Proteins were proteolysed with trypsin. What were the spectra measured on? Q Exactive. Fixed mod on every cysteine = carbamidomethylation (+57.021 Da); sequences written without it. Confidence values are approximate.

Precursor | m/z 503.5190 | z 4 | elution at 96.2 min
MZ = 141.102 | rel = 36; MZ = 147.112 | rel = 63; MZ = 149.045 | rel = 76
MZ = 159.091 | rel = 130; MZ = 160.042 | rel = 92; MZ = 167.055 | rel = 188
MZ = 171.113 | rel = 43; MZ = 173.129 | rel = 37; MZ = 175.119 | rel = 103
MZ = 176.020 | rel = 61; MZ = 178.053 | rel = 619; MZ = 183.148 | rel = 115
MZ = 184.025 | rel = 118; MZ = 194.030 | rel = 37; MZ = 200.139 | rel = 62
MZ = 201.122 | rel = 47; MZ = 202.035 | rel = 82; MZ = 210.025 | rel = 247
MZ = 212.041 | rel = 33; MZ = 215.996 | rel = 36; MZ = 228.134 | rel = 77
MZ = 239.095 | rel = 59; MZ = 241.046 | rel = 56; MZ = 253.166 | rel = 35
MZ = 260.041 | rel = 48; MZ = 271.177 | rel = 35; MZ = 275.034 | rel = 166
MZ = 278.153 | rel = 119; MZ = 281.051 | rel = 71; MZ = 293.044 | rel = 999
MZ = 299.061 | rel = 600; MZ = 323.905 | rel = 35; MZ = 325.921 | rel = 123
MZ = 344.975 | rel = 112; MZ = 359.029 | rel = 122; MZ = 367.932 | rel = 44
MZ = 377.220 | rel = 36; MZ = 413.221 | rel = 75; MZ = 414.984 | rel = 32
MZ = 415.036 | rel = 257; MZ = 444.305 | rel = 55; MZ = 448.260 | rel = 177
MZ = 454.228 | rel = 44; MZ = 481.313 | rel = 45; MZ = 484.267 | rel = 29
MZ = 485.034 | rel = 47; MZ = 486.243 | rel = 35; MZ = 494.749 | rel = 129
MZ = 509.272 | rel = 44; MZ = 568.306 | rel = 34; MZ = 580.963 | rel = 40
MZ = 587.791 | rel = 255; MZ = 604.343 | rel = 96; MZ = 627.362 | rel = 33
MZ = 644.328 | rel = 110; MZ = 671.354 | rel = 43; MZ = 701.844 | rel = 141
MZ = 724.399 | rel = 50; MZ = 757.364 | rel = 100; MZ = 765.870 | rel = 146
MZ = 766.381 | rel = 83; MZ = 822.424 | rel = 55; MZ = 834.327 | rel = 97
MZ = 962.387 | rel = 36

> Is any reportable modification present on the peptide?
No, nothing to report.

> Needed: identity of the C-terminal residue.
Arginine (R)

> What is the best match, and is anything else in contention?
AKAPIQDIWYHEDRIR - 99%

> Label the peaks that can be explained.
y8^2	587.791
y11^2	765.870
y10^2	701.844
imm. W	159.091
y7^2	494.749
y9^2	644.328
y1	175.119
y11-NH3^2	757.364
y6^2	413.221
b2	200.139
y3	444.305
y12^2	822.424
b7	724.399
b5	481.313
internal PIQD	454.228
y5-NH3	671.354
y13^3	580.963
b3-H2O	253.166
b3	271.177
y7-NH3^2	486.243

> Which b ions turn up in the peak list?
b2, b3, b5 and b7.

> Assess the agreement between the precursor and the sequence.
A theoretical m/z of 503.5182 puts the error at +1.7 ppm.

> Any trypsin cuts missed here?
Yes, 2; the enzyme did not cut after K2 and R14.